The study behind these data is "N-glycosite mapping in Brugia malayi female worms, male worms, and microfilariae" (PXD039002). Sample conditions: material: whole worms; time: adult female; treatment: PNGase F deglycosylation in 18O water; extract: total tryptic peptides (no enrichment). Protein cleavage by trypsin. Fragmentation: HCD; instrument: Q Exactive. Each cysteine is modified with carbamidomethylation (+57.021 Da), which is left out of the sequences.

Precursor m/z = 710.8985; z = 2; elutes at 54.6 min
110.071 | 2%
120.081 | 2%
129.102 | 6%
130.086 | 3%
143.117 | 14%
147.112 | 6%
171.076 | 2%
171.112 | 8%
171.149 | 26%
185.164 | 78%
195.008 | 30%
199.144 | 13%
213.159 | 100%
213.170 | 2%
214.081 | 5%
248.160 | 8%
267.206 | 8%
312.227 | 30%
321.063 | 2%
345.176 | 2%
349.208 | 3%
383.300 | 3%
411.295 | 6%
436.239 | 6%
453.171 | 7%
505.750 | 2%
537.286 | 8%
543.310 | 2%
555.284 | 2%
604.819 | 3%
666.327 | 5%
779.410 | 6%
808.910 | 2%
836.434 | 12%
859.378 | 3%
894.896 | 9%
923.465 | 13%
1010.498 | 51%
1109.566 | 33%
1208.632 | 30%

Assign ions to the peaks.
  147.112 y1 +K
  248.160 y2 +T
  349.208 y3 +T
  436.239 y4 +S
  537.286 y5 +T
  666.327 y6 +E
  779.410 y7 +L
  836.434 y8 +G
  923.465 y9 +S
  1010.498 y10 +S
  505.750 y10^2+
  1109.566 y11 +V
  555.284 y11^2+
  1208.632 y12 +V
  604.819 y12^2+
  213.159 b2 +IV
  312.227 b3 +V
  411.295 b4 +V
  129.102 y1-H2O
  130.086 y1-NH3
  185.164 a2
  383.300 a4
  143.117 internal-GL-CO
  171.112 internal-GL
  171.149 internal-VV-CO
  199.144 internal-VV
  345.176 internal-SSGL

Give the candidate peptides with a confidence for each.
IVVVSSGLETSTTK
P(correct): 0.99
Not ruled out: none

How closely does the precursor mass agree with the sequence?
theoretical_mz=710.8983; error=+0.3 ppm.